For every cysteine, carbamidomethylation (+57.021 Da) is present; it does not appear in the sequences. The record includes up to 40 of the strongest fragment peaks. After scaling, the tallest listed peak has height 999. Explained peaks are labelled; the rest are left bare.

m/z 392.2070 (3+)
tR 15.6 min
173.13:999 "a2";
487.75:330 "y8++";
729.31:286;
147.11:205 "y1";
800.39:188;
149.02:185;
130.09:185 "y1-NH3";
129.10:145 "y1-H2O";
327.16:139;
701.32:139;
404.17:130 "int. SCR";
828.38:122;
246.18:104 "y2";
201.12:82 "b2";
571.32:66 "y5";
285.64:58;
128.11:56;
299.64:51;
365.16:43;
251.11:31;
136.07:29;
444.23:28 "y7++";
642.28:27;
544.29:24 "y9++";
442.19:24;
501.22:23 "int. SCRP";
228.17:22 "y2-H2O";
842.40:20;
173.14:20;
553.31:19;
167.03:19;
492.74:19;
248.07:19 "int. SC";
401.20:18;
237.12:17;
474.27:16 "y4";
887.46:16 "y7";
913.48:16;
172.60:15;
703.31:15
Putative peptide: SLSCRPPMVK
ID confidence: almost certain
Calculated mass: 1173.5998 Da; Precursor mass error: -0.6 ppm; Matched intensity: 61%; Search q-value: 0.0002; Protein's organism: Homo sapiens

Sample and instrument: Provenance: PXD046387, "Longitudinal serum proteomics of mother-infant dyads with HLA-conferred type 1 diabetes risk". Sample: Homo sapiens. Serum diluted in 8 M urea, reduced (DTT), alkylated (IAA), trypsin digested, SepPak desalted; 500 ng on EASY-nLC 1200 with 40 cm C18 column, Q Exactive HF, data-dependent top-15 HCD. Conditions of this sample: material: serum; clinical group: HLA-conferred type 1 diabetes risk; time: time of delivery. Proteins were cut into peptides with trypsin. Which instrument and fragmentation? Q Exactive HF and HCD.